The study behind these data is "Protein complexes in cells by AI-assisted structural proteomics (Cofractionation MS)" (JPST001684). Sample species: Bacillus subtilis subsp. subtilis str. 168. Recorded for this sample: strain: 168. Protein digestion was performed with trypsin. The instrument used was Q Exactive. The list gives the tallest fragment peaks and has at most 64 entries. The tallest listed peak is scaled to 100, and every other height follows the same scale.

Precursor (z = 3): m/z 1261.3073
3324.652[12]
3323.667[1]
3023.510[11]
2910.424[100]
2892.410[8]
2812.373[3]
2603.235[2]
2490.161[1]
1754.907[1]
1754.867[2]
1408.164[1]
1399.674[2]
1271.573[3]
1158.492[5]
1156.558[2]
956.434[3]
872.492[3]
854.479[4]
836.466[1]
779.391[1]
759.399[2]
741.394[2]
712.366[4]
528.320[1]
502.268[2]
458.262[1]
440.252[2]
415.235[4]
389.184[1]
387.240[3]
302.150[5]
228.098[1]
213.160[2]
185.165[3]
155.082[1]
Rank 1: LVGTSPGFIPPILNEDVYDEIIKISDEDAYTTTR
Confidence: probable, 90%
PTMs: none
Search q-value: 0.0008
Order taken from the database: L1-V2, G3-S5, P6-F8, P10-I12, N14-D19, E20-I22, S25-D26, E27-D28, A29-R34
Fragment matches: 712.366 = y6; 956.434 = y8; 1158.492 = y10; 1271.573 = y11; 1399.674 = y12; 1754.867 = y15; 2490.161 = y21; 2603.235 = y22; 2910.424 = y25; 3023.510 = y26; 3324.652 = y29; 213.160 = b2; 458.262 = b5; 759.399 = b8; 872.492 = b9; 2892.410 = y25-H2O; 440.252 = b5-H2O; 741.394 = b8-H2O; 854.479 = b9-H2O; 185.165 = a2; 155.082 = internal-PG; 302.150 = internal-PGF; 389.184 = internal-SPGF; 415.235 = internal-PGFI